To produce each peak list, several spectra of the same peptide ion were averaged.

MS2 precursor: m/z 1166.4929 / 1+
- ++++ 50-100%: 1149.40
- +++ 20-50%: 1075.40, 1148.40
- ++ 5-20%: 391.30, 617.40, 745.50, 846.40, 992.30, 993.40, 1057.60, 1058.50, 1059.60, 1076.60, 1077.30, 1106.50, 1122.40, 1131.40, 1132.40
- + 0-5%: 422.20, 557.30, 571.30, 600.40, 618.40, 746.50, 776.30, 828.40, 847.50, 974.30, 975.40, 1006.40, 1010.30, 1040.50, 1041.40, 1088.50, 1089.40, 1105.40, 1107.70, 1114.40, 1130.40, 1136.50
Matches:
* C[Carbamidomethyl]C[Carbamidomethyl]TKPESER (very high, 99%)
PTMs: carbamidomethylation on C1 and carbamidomethylation on C2; Backbone bonds with an ion: 3 of 8; Protein: Albumin (ALB, P02769); Residues: 460-468; Organism: Bos taurus; Stretches of unproven order: C1-T3, P5-E6, S7-R9
Annotated peaks:
mz,ion
391.30,y3
617.40,y5
618.40,y5 isotope
745.50,y6
746.50,y6 isotope
1148.40,prec-H2O

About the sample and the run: The sample analysed here came from Bos taurus. The fragmentation method was CID. Fragments were measured at unit resolution, so match them within 0.5 m/z.